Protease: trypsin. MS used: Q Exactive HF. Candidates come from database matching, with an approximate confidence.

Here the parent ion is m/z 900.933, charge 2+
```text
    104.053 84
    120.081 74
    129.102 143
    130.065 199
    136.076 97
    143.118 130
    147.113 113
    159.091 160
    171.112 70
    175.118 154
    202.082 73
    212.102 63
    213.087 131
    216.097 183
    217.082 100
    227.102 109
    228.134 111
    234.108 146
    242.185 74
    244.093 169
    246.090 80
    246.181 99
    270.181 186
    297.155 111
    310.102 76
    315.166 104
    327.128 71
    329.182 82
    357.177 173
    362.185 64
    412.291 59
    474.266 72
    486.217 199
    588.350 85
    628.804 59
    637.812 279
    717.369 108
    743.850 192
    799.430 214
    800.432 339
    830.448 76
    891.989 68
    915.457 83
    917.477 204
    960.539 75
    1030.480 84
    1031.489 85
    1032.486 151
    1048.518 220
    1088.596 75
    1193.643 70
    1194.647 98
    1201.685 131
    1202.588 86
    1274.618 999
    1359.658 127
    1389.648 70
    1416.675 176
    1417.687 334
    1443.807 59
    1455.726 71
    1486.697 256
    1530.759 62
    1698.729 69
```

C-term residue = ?
Arginine, written R.

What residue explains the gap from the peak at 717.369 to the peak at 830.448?
The gap amounts to 113.079; the matching residue is leucine or isoleucine (L/I) at residue mass 113.084.

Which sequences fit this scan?
* ISNPDPEMSLNEWIR | almost certain

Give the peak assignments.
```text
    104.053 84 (Imm-M)
    120.081 74 (?)
    129.102 143 (?)
    130.065 199 (?)
    136.076 97 (?)
    143.118 130 (?)
    147.113 113 (?)
    159.091 160 (Imm-W)
    171.112 70 (?)
    175.118 154 (y1)
    202.082 73 (?)
    212.102 63 (?)
    213.087 131 (?)
    216.097 183 (?)
    217.082 100 (?)
    227.102 109 (?)
    228.134 111 (?)
    234.108 146 (?)
    242.185 74 (?)
    244.093 169 (?)
    246.090 80 (?)
    246.181 99 (?)
    270.181 186 (?)
    297.155 111 (b3-H2O)
    310.102 76 (?)
    315.166 104 (b3)
    327.128 71 (int NPD)
    329.182 82 (?)
    357.177 173 (int LNE)
    362.185 64 (?)
    412.291 59 (?)
    474.266 72 (?)
    486.217 199 (?)
    588.350 85 (?)
    628.804 59 (y10-H2O++)
    637.812 279 (y10++)
    717.369 108 (y5)
    743.850 192 (y12++)
    799.430 214 (?)
    800.432 339 (?)
    830.448 76 (y6)
    891.989 68 (?)
    915.457 83 (?)
    917.477 204 (y7)
    960.539 75 (?)
    1030.480 84 (?)
    1031.489 85 (y8-NH3)
    1032.486 151 (?)
    1048.518 220 (y8)
    1088.596 75 (?)
    1193.643 70 (?)
    1194.647 98 (?)
    1201.685 131 (?)
    1202.588 86 (?)
    1274.618 999 (y10)
    1359.658 127 (?)
    1389.648 70 (y11)
    1416.675 176 (?)
    1417.687 334 (?)
    1443.807 59 (?)
    1455.726 71 (?)
    1486.697 256 (y12)
    1530.759 62 (?)
    1698.729 69 (?)
```